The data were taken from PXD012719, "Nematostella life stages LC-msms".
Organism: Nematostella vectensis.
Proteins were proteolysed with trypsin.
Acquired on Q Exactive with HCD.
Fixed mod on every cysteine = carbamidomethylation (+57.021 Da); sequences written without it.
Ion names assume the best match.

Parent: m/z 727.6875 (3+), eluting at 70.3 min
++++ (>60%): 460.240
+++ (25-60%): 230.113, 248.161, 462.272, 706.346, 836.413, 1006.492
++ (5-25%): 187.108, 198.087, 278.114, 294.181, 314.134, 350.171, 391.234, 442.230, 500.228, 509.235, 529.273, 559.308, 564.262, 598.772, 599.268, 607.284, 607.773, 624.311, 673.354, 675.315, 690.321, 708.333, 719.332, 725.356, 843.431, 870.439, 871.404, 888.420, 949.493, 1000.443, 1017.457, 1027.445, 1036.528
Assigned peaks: y2 +TK at 248.161; y4 +PD at 460.240; y5 +V at 559.308; y6 +N at 673.354; y7 +Y at 836.413; y8 +L at 949.493; y9 +S at 1036.528; b6 at 624.311; b7 +T at 725.356; b8 +Y at 888.420; b9 +E at 1017.457; b9++ at 509.235; y4-H2O at 442.230; b2-H2O at 198.087; b6-NH3 at 607.284; b7-NH3 at 708.333; b9-NH3 at 1000.443; b9-H2O++ at 500.228; b10-H2O++ at 564.262; b11-H2O++ at 607.773; internal-YN at 278.114; internal-PDT at 314.134
Ranking:
  QSSHALTYEQSLYNVPDTK, 0.99
PTMs: none | Theoretical neutral mass: 2180.0386 Da | Error: +1.0 ppm | Intensity explained: 60% | Organism: Nematostella vectensis | Cleavage: one end was not made by the enzyme | Order not shown by the fragments: Q1-L6, P16-D17, T18-K19